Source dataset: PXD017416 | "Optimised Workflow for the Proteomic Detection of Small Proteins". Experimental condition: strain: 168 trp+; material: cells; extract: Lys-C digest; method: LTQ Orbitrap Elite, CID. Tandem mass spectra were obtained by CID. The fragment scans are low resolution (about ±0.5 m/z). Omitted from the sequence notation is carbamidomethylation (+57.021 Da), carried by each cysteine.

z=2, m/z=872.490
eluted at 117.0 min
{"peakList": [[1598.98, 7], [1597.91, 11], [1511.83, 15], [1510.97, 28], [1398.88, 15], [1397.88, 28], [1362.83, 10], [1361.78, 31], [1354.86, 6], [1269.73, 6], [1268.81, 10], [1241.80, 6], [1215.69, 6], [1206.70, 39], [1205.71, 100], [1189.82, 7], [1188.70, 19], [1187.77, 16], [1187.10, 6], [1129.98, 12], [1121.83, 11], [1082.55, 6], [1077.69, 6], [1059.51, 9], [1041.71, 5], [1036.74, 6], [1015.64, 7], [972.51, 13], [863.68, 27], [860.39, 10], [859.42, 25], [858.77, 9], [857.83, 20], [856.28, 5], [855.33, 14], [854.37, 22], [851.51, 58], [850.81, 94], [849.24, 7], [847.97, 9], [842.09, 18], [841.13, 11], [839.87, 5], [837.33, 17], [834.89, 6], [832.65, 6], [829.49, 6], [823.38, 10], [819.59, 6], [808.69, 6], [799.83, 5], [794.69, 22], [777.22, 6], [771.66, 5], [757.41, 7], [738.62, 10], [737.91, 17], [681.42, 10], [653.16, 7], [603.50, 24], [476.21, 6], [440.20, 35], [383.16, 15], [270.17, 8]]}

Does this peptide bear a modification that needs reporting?
Yes. Reportable: carbamylation on the N-terminus.

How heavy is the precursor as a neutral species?
Computed: 1742.965 Da. Method: (m/z − 1.00728) × 2.

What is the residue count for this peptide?
16 residues in total.

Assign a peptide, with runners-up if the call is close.
[Carbamyl]-LLIGVPGRSNAFEISK
Confidence: 0.90

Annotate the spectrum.
476.21 = y4 | 808.69 = y7 | 1205.71 = y11 | 603.50 = y11 2+ | 653.16 = y12 2+ | 1361.78 = y13 | 681.42 = y13 2+ | 737.91 = y14 2+ | 794.69 = y15 2+ | 270.17 = b2 | 383.16 = b3 | 440.20 = b4 | 1121.83 = b11 | 1268.81 = b12 | 1397.88 = b13 | 1510.97 = b14 | 1597.91 = b15 | 1187.77 = y11-H2O | 1188.70 = y11-NH3 | 832.65 = b8-NH3 | 863.68 = p-H2O 2+ | 1189.82 = y11-NH3 isotope | 1206.70 = y11 isotope | 1269.73 = b12 isotope | 1362.83 = y13 isotope | 1398.88 = b13 isotope | 1511.83 = b14 isotope | 1598.98 = b15 isotope

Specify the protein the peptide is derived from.
Putative endonuclease MutS2 (mutSB, P94545), residues 481 to 496.